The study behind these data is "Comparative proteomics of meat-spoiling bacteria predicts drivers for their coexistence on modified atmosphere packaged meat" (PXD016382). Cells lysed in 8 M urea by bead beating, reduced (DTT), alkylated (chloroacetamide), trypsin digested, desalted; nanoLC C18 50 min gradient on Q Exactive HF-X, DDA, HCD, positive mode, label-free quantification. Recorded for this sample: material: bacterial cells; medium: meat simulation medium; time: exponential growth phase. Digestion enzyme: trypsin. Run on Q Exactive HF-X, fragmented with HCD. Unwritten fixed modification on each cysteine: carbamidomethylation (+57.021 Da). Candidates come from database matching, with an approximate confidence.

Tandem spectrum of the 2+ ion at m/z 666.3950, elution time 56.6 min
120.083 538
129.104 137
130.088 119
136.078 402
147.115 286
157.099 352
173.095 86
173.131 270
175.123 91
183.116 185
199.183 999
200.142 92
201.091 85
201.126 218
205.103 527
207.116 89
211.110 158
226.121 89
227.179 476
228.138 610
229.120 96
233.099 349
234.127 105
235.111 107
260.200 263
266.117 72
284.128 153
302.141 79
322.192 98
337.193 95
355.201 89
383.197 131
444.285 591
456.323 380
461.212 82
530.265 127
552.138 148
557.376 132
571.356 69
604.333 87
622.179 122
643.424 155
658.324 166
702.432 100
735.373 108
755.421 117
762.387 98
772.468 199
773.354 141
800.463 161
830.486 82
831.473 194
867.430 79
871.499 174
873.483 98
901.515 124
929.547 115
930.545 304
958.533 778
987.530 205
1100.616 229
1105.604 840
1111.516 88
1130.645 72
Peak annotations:
- 147.115: y1 +K
- 260.200: y2 +L
- 444.285: y4 +PS
- 557.376: y5 +L
- 800.463: y7 +NE
- 871.499: y8 +A
- 958.533: y9 +S
- 1105.604: y10 +F
- 227.179: b2 +LI
- 129.104: y1-H2O
- 130.088: y1-NH3
- 199.183: a2
- 120.083: F immonium
Proposed peptide: LIFSANELPSLK (high)
Chemical formula: C62H102N14O18 | Theoretical neutral mass: 1330.7497 Da | Error: +19.4 ppm | Intensity explained: 40% | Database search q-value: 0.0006 | Stretches of unproven order: N6-E7, P9-S10